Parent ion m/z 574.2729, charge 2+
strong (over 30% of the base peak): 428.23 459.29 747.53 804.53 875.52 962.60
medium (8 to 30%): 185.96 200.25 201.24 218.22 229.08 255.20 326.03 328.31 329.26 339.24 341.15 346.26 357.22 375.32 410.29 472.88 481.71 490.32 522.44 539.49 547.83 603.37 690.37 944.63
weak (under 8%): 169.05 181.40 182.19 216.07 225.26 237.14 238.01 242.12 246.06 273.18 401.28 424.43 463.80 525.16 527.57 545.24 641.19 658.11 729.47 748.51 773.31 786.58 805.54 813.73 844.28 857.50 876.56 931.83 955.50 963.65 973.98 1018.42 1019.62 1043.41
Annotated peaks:
y3 +AER	375.32
y4 +D	490.32
y5 +L	603.37
y6 +S	690.37
y7 +G	747.53
y8 +G	804.53
y9 +A	875.52
y10 +S	962.60
y10++	481.71
b2 +NA	185.96
b3 +S	273.18
b5 +AG	401.28
b7 +GS	545.24
b9 +LD	773.31
b10 +A	844.28
y3-H2O	357.22
y7-H2O	729.47
y8-H2O	786.58
y9-H2O	857.50
y10-H2O	944.63
y10-H2O++	472.88
b2-NH3	169.05
b3-H2O	255.20
b11-H2O	955.50
y7 isotope	748.51
y8 isotope	805.54
y9 isotope	876.56
y10 isotope	963.65
Possible peptides:
* NASAGGSLDAER	99%
Calculated mass: 1146.5265 Da; Mass error: +4.1 ppm; Matched intensity: 56%; Bond coverage: 9 of 11; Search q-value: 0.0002; Protein match: Surfactin synthase subunit 1 (srfAA, P27206); Position in protein: 215-226; Neutral mass: 1146.531 Da; Stretches of unproven order: N1-A2, E11-R12

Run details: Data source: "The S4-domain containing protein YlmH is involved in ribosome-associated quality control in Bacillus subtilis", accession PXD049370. Taxonomy: Bacillus subtilis subsp. subtilis str. 168. Conditions of this sample: strain: 168; material: cells; medium: LB; extract: anti-FLAG affinity pull-down, in-gel tryptic digest. The proteins underwent trypsin digestion. The experiment used Q Exactive Plus as its mass spectrometer. Fragment m/z values are accurate only to about 0.5.